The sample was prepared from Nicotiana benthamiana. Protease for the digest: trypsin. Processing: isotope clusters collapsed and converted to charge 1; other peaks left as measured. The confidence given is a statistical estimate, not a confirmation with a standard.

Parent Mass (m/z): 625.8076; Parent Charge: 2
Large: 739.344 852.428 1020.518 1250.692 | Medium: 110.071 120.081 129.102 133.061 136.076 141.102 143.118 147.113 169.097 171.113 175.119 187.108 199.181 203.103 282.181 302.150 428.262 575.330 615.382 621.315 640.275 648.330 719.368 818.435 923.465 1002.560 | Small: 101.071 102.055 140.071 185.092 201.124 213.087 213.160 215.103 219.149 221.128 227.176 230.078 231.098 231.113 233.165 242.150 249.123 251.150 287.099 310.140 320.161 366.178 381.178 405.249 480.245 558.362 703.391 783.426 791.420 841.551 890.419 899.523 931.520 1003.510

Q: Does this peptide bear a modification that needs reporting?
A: Yes, modified as follows: carbamidomethylation on C7.

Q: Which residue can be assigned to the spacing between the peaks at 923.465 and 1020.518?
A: The spacing of 97.053 matches proline (P), whose residue mass is 97.053.

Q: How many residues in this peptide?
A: Peptide length = 11 residues.

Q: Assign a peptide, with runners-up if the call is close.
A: {"ETPAIVC[+57.0215]FGEK": "99%"}

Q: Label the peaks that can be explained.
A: [(102.055, "a1"), (120.081, "immonium F"), (129.102, "y1-18"), (147.113, "y1"), (203.103, "a2"), (213.087, "b2-18"), (231.098, "b2"), (282.181, "PAI internal"), (310.140, "b3-18"), (381.178, "b4-18"), (480.245, "y4"), (640.275, "y5"), (739.344, "y6"), (852.428, "y7"), (923.465, "y8"), (1020.518, "y9")]